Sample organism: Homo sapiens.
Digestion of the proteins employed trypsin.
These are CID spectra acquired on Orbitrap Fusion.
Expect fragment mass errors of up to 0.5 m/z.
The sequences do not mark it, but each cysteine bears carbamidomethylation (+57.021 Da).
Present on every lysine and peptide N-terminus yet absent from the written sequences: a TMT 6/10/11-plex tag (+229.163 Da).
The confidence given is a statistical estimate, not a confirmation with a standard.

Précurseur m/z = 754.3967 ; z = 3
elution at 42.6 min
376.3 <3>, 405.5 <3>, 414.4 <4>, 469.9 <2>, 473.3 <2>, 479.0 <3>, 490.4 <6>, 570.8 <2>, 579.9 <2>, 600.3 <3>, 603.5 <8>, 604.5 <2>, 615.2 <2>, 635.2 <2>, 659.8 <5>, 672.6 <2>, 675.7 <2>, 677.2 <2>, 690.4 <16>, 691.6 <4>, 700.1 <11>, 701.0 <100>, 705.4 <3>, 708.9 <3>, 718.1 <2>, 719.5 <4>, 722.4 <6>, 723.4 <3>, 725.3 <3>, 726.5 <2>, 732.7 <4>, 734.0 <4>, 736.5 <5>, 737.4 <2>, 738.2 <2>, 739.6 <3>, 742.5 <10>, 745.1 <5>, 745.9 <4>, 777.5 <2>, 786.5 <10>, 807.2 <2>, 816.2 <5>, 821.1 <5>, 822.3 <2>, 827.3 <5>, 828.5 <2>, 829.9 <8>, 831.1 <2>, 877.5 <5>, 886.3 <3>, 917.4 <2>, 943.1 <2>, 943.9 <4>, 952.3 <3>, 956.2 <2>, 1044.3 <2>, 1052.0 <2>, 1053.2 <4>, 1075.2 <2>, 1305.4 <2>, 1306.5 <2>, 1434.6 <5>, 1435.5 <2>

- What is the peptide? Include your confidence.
  QLESETGTTEEHSLNK (confidence 99%)

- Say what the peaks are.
  376.3: y1 | 414.4: y5++ | 490.4: y2 | 600.3: b3 | 603.5: y3 | 604.5: y3 M+1 | 690.4: y4 | 708.9: b11-H2O++ | 786.5: b12++ | 816.2: b5 | 827.3: y5 | 828.5: y5 M+1 | 829.9: b13++ | 886.3: b14++ | 917.4: b6 | 952.3: y15++ | 1305.4: b10 | 1306.5: b10 M+1 | 1434.6: b11 | 1435.5: b11 M+1

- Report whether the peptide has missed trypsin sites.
  None were missed.

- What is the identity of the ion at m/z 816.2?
  m/z: 816.2 | Ion: b5 | Description: the first 5 residues (QLESE), charge 1+

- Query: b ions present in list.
  b3, b5, b6, b10, b11, b12, b13 and b14.

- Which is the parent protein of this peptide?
  F-BAR and double SH3 domains protein 2 (FCHSD2, O94868), residues 311 to 326.